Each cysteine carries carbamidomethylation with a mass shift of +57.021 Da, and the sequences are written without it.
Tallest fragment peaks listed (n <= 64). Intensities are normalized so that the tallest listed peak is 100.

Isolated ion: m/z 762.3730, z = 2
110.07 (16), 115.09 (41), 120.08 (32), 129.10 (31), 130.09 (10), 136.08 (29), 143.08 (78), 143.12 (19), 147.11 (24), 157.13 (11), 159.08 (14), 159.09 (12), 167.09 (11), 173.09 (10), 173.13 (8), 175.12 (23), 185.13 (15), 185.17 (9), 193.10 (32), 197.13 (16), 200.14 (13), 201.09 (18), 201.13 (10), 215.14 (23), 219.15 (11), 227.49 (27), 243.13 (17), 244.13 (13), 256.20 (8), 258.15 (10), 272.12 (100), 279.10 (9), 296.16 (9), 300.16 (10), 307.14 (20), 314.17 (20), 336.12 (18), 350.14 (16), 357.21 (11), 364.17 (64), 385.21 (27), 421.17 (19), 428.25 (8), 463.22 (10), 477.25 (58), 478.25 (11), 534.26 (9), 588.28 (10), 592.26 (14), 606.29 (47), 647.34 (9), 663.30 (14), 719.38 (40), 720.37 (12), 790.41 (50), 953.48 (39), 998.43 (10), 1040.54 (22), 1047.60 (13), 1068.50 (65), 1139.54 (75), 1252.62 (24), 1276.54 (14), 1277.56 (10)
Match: AAELADYAIEIGCK
How sure: high, 99%
Molecular formula: C66H106N16O23S | Precursor error: -1.5 ppm | Intensity explained: 71% | Cleavages seen: 12 of 13 | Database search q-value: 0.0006
Identified fragments:
110.07 16 unknown
115.09 41 a2
120.08 32 unknown
129.10 31 y1-H2O
130.09 10 y1-NH3
136.08 29 immonium Y
143.08 78 b2
143.12 19 unknown
147.11 24 y1
157.13 11 int(LA-CO)
159.08 14 unknown
159.09 12 unknown
167.09 11 unknown
173.09 10 int(AE-CO)
173.13 8 unknown
175.12 23 unknown
185.13 15 int(LA)
185.17 9 unknown
193.10 32 unknown
197.13 16 unknown
200.14 13 unknown
201.09 18 int(AE)
201.13 10 unknown
215.14 23 int(EL-CO)
219.15 11 unknown
227.49 27 unknown
243.13 17 int(EL)
244.13 13 a3
256.20 8 unknown
258.15 10 unknown
272.12 100 b3
279.10 9 int(DY)
296.16 9 int(AEL-H2O)
300.16 10 int(LAD)
307.14 20 y2
314.17 20 int(AEL)
336.12 18 unknown
350.14 16 int(ADY)
357.21 11 a4
364.17 64 y3
385.21 27 b4
421.17 19 int(ADYA)
428.25 8 unknown
463.22 10 int(LADY)
477.25 58 y4
478.25 11 unknown
534.26 9 unknown
588.28 10 y5-H2O
592.26 14 unknown
606.29 47 y5
647.34 9 unknown
663.30 14 unknown
719.38 40 y6
720.37 12 unknown
790.41 50 y7
953.48 39 y8
998.43 10 unknown
1040.54 22 unknown
1047.60 13 unknown
1068.50 65 y9
1139.54 75 y10
1252.62 24 y11
1276.54 14 unknown
1277.56 10 unknown

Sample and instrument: Enzyme used for proteolysis: trypsin. Instrument used: Q Exactive HF. Fragmentation used: HCD.